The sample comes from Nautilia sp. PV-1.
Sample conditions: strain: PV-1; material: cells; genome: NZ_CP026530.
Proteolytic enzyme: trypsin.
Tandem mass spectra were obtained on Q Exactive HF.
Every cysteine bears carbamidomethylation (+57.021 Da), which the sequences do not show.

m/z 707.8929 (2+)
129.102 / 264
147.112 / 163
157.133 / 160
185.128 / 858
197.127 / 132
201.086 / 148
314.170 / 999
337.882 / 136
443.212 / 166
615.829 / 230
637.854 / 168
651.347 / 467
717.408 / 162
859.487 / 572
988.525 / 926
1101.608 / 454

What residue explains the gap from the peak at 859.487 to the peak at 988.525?
Here the gap is 129.038, a match for glutamate (E) with its residue mass of 129.043.

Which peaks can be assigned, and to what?
147.112,y(1)
717.408,y(6)
859.487,y(8)
988.525,y(9)
1101.608,y(10)
615.829,y(11)^2
651.347,y(12)^2
185.128,b(2)
314.170,b(3)
129.102,y(1)-H2O
157.133,a(2)
201.086,AE internal
443.212,AEIE internal

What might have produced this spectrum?
LAEIEAAKEELAK
ID confidence: 99%

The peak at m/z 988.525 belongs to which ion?
m/z 988.525 is labelled y(9), which refers to the last 9 residues (EAAKEELAK), charge 1+.